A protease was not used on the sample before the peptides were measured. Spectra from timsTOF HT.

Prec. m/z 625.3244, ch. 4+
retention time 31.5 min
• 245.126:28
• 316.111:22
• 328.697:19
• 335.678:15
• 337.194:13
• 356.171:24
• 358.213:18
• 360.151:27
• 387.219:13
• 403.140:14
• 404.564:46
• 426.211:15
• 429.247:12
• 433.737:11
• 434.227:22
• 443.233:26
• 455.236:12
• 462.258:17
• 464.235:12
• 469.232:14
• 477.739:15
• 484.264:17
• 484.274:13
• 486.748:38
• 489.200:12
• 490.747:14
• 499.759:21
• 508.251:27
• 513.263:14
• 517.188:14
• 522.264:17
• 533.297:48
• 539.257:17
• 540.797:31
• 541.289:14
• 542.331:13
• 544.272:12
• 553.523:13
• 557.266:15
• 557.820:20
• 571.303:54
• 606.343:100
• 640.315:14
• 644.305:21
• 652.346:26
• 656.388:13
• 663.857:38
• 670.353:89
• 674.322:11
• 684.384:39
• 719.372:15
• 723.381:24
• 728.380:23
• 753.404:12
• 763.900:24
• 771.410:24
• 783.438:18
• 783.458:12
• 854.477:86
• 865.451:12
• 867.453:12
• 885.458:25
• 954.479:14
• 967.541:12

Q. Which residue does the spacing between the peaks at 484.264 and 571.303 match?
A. The distance between the peaks is 87.039, which fits the residue mass of serine (S), 87.032.

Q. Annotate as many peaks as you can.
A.
  335.68 y6++
  337.19 b3+
  356.17 int AHF
  358.21 int PFI
  360.15 int SNSA
  404.56 y11+++
  429.25 int PFIA
  434.23 b8-H2O++
  443.23 b8++
  462.26 y4+
  477.74 b9-H2O++
  484.26 b4+
  484.27 y9++
  486.75 b9++
  489.20 int EDPF
  513.26 b10-H2O++
  522.26 b10++
  533.30 y5+
  542.33 int PFIAI
  557.82 y10++
  571.30 b5+
  606.34 y11++
  644.31 b12++
  652.35 y6-H2O+
  656.39 a6+
  663.86 y12++
  670.35 y6+
  684.38 b6+
  719.37 y13-H2O++
  728.38 y13++
  753.40 b7-H2O+
  763.90 y14++
  771.41 b7+
  783.44 y7+
  854.48 y8+
  867.45 b8-H2O+
  885.46 b8+
  954.48 b9-H2O+
  967.54 y9+

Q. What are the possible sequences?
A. KAHFSISNSAEDPFIAIHADSKL
Confidence in the match: 99%

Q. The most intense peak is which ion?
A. m/z 606.343 is due to y11++, that is, the last 11 residues (PFIAIHADSKL), charge 2+.